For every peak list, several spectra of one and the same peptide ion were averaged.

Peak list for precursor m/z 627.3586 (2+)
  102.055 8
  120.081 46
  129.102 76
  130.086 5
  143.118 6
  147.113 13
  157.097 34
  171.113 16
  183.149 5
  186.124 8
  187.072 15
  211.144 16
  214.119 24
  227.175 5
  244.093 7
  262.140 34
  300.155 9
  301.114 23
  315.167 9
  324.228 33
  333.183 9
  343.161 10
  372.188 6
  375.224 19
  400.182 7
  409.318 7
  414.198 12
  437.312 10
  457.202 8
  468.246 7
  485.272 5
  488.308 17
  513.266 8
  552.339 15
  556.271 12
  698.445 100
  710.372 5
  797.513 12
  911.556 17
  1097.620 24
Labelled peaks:
mz,ion
147.11,y1+
262.14,y2+
375.22,y3+
488.31,y4+
698.45,y6+
797.51,y7+
911.56,y8+
1097.62,y10+
157.10,b1+
214.12,b2+
343.16,b3+
457.20,b4+
556.27,b5+
130.09,y1-NH3+
129.10,a1+
186.12,a2+
315.17,a3+
183.15,int(PL-CO)
187.07,int(GE)
211.14,int(PL)
227.18,int(LL)
244.09,int(EN)
301.11,int(GEN)
324.23,int(PLL)
400.18,int(GENV)
437.31,int(PLLI)
552.34,int(PLLID)
102.06,immonium E
Candidate: (+43.01)-LGENVPLLIDK
Certainty: very strong
Could also be: n/a
Modified residues: carbamylation on the N-terminus
Explained intensity: 80%

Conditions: Sample from Escherichia coli. For these spectra the fragmentation method was HCD.